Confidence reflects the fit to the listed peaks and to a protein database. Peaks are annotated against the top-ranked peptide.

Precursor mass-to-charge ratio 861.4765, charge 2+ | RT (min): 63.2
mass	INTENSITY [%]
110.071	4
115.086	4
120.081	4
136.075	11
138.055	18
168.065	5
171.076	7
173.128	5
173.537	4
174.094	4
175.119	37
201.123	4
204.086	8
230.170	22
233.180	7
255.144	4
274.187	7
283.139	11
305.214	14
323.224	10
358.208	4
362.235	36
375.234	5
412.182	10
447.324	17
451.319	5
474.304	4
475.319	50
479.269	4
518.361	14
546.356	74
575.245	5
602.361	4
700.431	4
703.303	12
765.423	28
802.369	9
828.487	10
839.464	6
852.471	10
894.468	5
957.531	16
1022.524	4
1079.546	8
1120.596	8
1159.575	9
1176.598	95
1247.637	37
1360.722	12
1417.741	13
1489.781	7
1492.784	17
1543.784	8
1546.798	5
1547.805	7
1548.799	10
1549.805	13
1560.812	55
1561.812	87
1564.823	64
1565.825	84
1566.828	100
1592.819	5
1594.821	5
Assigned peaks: 175.119 is y1 +R, 274.187 is y2 +V, 375.234 is y3 +T, 474.304 is y4 +V, 602.361 is y5 +Q, 765.423 is y6 +Y, 894.468 is y7 +E, 1022.524 is y8 +Q, 1079.546 is y9 +G, 1176.598 is y10 +P, 1247.637 is y11 +A, 1360.722 is y12 +L, 362.235 is b1 +[+304.2071]-G, 475.319 is b2 +L, 546.356 is b3 +A, 700.431 is b5 +PG, 828.487 is b6 +Q, 957.531 is b7 +E, 1120.596 is b8 +Y, 358.208 is y3-NH3, 1159.575 is y10-NH3, 447.324 is a2, 518.361 is a3, 852.471 is precursor-H2O++, 173.128 is internal-VT-CO, 201.123 is internal-VT, 283.139 is internal-PGQ, 412.182 is internal-PGQE, 575.245 is internal-PGQEY, 703.303 is internal-PGQEYQ, 136.075 is imm. Y, 305.214 is intact tag
Ranking: {"[+304.2071]-GLAPGQEYQVTVR": "99%"}
PTMs: a TMTpro tag on the N-terminus | Calculated monoisotopic mass: 1720.9433 Da | Precursor error: -2.8 ppm | Share of listed intensity explained: 48% | Protein: Tenascin-X (TNXB, P22105) | Residues: 809-821 | Organism: Homo sapiens | Residues the ladder does not order: none

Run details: Biological source: Homo sapiens. Digestion was done with trypsin. Fragmentation by HCD; spectra measured on Orbitrap Exploris 480.